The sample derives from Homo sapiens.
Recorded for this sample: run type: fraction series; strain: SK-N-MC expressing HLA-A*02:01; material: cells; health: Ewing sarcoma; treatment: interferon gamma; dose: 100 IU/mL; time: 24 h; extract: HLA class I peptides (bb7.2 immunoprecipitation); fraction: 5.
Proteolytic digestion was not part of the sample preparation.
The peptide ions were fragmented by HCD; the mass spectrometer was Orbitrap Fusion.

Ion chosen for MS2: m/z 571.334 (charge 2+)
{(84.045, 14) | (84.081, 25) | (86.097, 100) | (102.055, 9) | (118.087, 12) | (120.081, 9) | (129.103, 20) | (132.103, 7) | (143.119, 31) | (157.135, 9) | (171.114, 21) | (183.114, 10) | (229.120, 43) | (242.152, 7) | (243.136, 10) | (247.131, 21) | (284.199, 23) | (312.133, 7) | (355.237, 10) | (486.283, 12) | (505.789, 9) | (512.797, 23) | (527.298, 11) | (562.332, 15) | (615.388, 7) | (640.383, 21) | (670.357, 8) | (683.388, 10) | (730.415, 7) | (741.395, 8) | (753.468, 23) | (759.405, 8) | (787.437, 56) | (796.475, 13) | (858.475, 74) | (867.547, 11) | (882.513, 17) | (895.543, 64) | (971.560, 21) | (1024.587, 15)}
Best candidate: GLLAGDRLVEV
ID confidence: 99%
PTMs: none | Chemical formula: C50H88N14O16 | Theoretical neutral mass: 1140.6503 Da | Matched intensity: 75% | Bonds covered: 9 of 10 | From protein: Na(+)/H(+) exchange regulatory cofactor NHE-RF1 (NHERF1, O14745) | Position in protein: 52-62 | Taxon: Homo sapiens | Measured neutral mass: 1140.653 Da
Peak annotations: {"84.045": "Imm-E-H2O", "86.097": "Imm-L/I", "102.055": "Imm-E", "118.087": "y1", "143.119": "a2", "171.114": "b2", "229.120": "y2-H2O", "242.152": "int. LAG", "247.131": "y2", "284.199": "b3", "355.237": "b4", "486.283": "y9++", "512.797": "b10++", "562.332": "precursor-H2O++", "615.388": "y5", "683.388": "b7", "730.415": "y6", "787.437": "y7", "796.475": "b8", "858.475": "y8", "867.547": "a9", "895.543": "b9", "971.560": "y9", "1024.587": "b10"}